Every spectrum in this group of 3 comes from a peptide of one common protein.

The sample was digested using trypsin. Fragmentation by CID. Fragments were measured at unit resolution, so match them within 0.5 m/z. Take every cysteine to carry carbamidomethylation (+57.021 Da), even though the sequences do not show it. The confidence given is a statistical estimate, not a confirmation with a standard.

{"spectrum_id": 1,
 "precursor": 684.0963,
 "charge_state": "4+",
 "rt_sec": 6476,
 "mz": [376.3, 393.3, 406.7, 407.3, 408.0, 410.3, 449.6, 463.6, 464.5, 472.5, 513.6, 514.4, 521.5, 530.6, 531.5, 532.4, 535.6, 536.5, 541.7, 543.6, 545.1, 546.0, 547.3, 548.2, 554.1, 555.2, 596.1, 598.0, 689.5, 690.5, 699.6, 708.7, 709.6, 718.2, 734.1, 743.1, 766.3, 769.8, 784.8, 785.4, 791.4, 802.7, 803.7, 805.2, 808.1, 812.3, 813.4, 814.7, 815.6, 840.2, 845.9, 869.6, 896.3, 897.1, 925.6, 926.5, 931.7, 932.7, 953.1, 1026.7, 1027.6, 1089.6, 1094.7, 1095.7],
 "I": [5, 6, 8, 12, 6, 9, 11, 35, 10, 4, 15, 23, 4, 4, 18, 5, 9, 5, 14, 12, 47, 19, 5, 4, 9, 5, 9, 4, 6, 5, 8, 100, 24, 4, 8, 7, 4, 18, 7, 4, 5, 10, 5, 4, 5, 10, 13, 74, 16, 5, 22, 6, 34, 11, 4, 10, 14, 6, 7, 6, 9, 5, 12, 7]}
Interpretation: QALDHQHLYPDPSHYELLQTLSK
Conf.: 99%
Peak identities: b4-H2O (410.3); y14^3 (543.6); b9^2 (554.1); y6 (689.5); b12-H2O^2 or y12-H2O^2 (699.6); y12^2 or b12^2 (708.7); y13^2 (766.3); y19^3 (769.8); y7 (802.7); y7+i (803.7); b7-NH3 (813.4); y14^2 (814.7); y21^3 (845.9); y15^2 (896.3); b8-H2O (925.6); b8-NH3 (926.5); y8 (931.7); y8+i (932.7); b9-NH3 (1089.6); y9 (1094.7); y9+i (1095.7)

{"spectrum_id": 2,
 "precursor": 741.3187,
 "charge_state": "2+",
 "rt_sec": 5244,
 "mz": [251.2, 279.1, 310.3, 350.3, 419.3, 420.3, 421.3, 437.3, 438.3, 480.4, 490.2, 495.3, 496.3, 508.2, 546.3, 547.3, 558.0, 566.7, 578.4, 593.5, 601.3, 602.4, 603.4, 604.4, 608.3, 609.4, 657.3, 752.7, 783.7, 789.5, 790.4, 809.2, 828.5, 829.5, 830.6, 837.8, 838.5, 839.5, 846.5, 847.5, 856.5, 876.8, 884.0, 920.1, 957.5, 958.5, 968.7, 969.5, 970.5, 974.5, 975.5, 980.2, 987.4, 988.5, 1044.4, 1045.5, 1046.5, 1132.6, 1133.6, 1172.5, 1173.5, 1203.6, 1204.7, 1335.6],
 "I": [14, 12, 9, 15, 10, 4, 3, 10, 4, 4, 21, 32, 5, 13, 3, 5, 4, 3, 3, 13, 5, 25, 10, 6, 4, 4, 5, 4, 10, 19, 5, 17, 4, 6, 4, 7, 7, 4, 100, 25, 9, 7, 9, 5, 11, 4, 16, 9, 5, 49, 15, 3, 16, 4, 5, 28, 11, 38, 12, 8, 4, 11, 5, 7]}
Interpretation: DYASAQGYMGQYK
Conf.: 99%
Peak identities: a2 (251.2); b2 (279.1); y2 (310.3); b3 (350.3); b4-H2O (419.3); b4 (437.3); y3 (438.3); a5 (480.4); b5-H2O (490.2); y4 (495.3); y4+i (496.3); b5 (508.2); y11-H2O^2 (593.5); y11^2 (602.4); y5-NH3 (609.4); y6 (789.5); y6+i (790.4); y7 (846.5); y7+i (847.5); y8-NH3 (957.5); y8-NH3+i (958.5); y8 (974.5); y8+i (975.5); b9 (987.4); b9+i (988.5); b10 (1044.4); y9 (1045.5); y9+i (1046.5); y10 (1132.6); y10+i (1133.6); b11 (1172.5); b11+i (1173.5); y11 (1203.6); y11+i (1204.7); b12 (1335.6)

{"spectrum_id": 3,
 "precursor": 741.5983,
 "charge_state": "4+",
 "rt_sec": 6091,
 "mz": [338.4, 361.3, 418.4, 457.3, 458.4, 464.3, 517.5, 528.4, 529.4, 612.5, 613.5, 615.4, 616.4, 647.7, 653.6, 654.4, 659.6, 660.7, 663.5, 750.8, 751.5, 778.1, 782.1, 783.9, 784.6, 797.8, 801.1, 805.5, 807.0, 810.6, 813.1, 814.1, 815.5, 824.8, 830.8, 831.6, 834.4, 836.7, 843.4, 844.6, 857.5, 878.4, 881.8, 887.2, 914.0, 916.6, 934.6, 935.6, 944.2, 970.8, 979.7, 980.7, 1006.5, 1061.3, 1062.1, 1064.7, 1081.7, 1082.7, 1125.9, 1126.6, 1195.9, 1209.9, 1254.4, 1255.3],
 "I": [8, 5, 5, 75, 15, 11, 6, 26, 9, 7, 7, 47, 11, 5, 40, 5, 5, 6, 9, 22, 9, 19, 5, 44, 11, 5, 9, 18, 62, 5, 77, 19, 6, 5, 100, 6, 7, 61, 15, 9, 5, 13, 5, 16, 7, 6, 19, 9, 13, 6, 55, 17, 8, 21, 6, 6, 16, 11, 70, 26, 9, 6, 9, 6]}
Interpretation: IYCEHHDGVLTSAAAFNAYEVSAPANR
Conf.: 99%
Peak identities: y4 (457.3); y4+i (458.4); y5 (528.4); y5+i (529.4); y6 (615.4); y6+i (616.4); b18^3 (653.6); b11^2 (663.5); b20^3 (750.8); b14^2 (778.1); b21^3 (783.9); b22^3 or b15^2 (813.1); b23^3 (836.7); y8 or y24^3 (843.4); b16^2 (887.2); b17^2 (944.2); b18^2 (979.7); y9 (1006.5); b19^2 (1061.3); b20^2 (1125.9); b23^2 (1254.4)

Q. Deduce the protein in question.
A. Histidinol-phosphate aminotransferase (hisC, P60998, Bdellovibrio bacteriovorus).

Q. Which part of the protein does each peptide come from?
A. QALDHQHLYPDPSHYELLQTLSK (53-75), IYCEHHDGVLTSAAAFNAYEVSAPANR (100-126), DYASAQGYMGQYK (207-219).

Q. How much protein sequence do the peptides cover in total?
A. 17% of the protein: 63 of 372 residues.